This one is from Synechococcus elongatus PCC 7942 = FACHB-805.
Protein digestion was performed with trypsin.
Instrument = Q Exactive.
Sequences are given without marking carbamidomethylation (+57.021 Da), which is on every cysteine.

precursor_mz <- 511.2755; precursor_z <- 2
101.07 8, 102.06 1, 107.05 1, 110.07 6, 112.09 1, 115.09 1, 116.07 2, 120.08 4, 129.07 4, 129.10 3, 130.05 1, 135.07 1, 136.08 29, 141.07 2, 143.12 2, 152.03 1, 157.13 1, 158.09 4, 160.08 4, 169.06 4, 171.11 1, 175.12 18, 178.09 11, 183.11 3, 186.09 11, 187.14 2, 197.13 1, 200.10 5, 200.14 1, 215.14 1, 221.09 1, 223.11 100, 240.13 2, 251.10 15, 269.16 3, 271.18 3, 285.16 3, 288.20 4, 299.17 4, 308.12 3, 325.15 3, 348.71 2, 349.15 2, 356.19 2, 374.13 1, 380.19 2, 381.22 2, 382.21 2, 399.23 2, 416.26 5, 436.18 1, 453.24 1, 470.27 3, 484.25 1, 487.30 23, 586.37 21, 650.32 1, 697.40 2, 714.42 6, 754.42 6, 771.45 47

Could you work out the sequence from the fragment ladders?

The precursor is at m/z 511.2755, its charge is 2+, and its neutral mass is 1020.536 Da.

For the y series, read from the C-terminus and start from water plus a proton (19.018):
y1 175.12: +156.10 = R
y2 288.20: +113.08 = L/I
y3 416.26: +128.06 = Q
y4 487.30: +71.04 = A
y5 586.37: +99.07 = V
y6 714.42: +128.05 = Q
y7 771.45: +57.03 = G
Interval from the last y ion to the full peptide (MH+): 250.09 = tentatively S + Y, order unknown

Take a proton (1.007) as the start and read the b series from the N-terminus:
b2 251.10: +250.09 = tentatively S + Y, order unknown
b3 308.12: +57.02 = G
b4 436.18: +128.06 = Q

Combined: [250.09 Da]GQVAQLR. These steps give only the mass of each gap. Leu and Ile weigh the same, so both are written L.

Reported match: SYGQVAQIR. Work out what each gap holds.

250.09 = SY (calculated 250.095)
Whole peptide: calculated 1020.535 Da, measured 1020.536.

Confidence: 0.99
Peaks accounted for:
- imm Q, 101.07
- imm R-17, 112.09
- imm Y, 136.08
- internal VA-28, 143.12
- y1-17, 158.09
- internal VA, 171.11
- y1, 175.12
- internal GQ, 186.09
- internal AQ, 200.10
- internal YG, 221.09
- a2, 223.11
- b2, 251.10
- y2-17, 271.18
- internal GQV, 285.16
- y2, 288.20
- internal QVA, 299.17
- b3, 308.12
- internal YGQ, 349.15
- internal GQVA, 356.19
- y3-17, 399.23
- y3, 416.26
- b4, 436.18
- y4-17, 470.27
- y4, 487.30
- y5, 586.37
- y6-17, 697.40
- y6, 714.42
- y7-17, 754.42
- y7, 771.45